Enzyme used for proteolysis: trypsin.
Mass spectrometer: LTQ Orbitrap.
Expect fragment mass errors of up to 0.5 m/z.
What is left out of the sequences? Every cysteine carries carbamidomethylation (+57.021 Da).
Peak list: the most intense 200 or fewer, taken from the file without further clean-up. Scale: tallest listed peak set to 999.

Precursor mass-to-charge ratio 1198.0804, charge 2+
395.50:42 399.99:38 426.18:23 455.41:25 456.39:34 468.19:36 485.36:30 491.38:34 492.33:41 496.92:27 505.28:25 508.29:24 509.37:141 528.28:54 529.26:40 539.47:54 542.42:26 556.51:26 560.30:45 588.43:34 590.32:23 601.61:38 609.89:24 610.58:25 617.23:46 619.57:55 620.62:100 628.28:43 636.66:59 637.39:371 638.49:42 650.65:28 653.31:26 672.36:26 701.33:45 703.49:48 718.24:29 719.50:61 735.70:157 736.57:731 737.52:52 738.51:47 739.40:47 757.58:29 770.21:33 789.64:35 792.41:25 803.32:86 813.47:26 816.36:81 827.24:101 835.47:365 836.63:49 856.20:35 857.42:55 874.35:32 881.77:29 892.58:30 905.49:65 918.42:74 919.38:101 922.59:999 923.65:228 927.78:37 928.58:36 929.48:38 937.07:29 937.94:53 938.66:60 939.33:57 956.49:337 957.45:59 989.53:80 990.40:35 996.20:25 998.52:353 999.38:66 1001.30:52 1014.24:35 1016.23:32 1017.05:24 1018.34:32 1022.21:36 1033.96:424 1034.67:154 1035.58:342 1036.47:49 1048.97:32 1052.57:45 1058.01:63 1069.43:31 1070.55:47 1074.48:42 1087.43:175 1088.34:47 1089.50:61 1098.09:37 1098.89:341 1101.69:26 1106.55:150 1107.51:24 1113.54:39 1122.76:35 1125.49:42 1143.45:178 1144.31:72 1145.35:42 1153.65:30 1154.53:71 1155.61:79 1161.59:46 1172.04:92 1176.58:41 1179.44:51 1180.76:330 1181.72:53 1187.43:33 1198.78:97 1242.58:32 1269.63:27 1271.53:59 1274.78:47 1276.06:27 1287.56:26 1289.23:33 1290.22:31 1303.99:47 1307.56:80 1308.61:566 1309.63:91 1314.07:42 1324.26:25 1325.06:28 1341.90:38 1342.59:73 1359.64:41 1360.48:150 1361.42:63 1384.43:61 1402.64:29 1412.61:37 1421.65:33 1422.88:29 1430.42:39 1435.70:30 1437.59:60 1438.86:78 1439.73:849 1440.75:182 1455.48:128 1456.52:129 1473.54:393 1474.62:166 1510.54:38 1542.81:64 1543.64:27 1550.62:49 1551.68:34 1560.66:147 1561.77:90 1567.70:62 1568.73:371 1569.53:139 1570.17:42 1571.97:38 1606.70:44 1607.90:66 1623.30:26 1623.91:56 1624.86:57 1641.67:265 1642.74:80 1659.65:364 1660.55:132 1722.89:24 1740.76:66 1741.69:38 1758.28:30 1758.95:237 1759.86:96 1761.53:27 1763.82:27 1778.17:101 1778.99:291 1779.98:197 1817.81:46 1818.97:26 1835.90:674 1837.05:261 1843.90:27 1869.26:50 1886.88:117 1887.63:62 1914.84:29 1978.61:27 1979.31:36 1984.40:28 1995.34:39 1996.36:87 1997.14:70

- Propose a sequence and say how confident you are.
  AQEACGPLEMDSALSVVQNLEK(+6) - 99%

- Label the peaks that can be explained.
  y4	509.37
b5	560.30
b6	617.23
y5	637.39
y5 13C	638.49
y6	736.57
y6 13C	737.52
b8	827.24
y7	835.47
y7 13C	836.63
y8-NH3	905.49
y8	922.59
y8 13C	923.65
b9-NH3	939.33
b9	956.49
b9 13C	957.45
y18 2+	998.52
y19 2+	1033.96
y9	1035.58
y9 13C	1036.47
b10-H2O	1069.43
b10-NH3	1070.55
b10	1087.43
b10 13C	1088.34
y20 2+	1098.89
y10	1106.55
y10 13C	1107.51
b12-H2O	1271.53
y12	1308.61
y12 13C	1309.63
b13-H2O	1342.59
b13	1360.48
b13 13C	1361.42
y13	1439.73
y13 13C	1440.75
b14-H2O	1455.48
b14-NH3	1456.52
b14	1473.54
b14 13C	1474.62
b15	1560.66
b15 13C	1561.77
y14	1568.73
y14 13C	1569.53
b16-H2O	1641.67
b16	1659.65
b16 13C	1660.55
b17-H2O	1740.76
b17	1758.95
b17 13C	1759.86
y16	1778.99
y16 13C	1779.98
y17	1835.90
y17 13C	1837.05
b18	1886.88